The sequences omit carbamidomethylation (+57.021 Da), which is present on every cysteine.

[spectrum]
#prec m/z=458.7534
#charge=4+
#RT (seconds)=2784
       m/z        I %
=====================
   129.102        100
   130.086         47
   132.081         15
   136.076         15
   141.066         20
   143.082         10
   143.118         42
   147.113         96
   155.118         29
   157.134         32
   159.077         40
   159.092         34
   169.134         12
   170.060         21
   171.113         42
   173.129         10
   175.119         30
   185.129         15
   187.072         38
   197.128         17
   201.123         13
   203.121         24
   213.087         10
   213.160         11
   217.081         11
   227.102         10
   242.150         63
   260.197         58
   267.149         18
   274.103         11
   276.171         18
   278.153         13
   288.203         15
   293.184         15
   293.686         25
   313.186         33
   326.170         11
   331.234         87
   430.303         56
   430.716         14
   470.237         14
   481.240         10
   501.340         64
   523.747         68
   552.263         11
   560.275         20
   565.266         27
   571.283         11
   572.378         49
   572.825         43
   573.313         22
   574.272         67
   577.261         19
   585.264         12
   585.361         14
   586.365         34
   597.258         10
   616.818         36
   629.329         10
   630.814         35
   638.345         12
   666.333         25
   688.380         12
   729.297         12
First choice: GEFKDTRPDTLAAVAIK, probability 99%
Mods: none
Elemental formula: C81H134N22O26
Calculated monoisotopic mass: 1830.9840 Da
Precursor error: +0.3 ppm
Intensity explained: 64%
Bonds covered: 10 of 16
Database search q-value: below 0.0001
Taxon: Myxococcus xanthus
Measured neutral mass: 1830.984 Da
Residues the ladder does not order: G1-E2, F3-D5, T6-D9
Marked peaks: 129.102 [y(1)-H2O], 130.086 [y(1)-NH3], 143.082 [int(AA)], 143.118 [int(AV-CO)], 147.113 [y(1)], 157.134 [int(LA-CO)], 159.077 [a(2)], 171.113 [int(AV)], 185.129 [int(LA)], 187.072 [b(2)], 213.087 [int(PD)], 217.081 [int(DT)], 242.150 [int(AAV)], 260.197 [y(2)], 276.171 [int(FK)], 313.186 [int(AAVA)], 331.234 [y(3)], 430.303 [y(4)], 470.237 [int(DTRP)], 501.340 [y(5)], 523.747 [b(9)(2+)], 565.266 [b(10)-H2O(2+)], 572.378 [y(6)], 574.272 [b(10)(2+)], 577.261 [b(5)], 630.814 [b(11)(2+)], 666.333 [b(12)(2+)]

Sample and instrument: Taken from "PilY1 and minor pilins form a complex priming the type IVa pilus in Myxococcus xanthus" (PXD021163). Derived from Myxococcus xanthus DK 1622. Recorded for this sample: strain: DK1622 derivative. The proteins underwent trypsin digestion. Analysis was carried out on Q Exactive.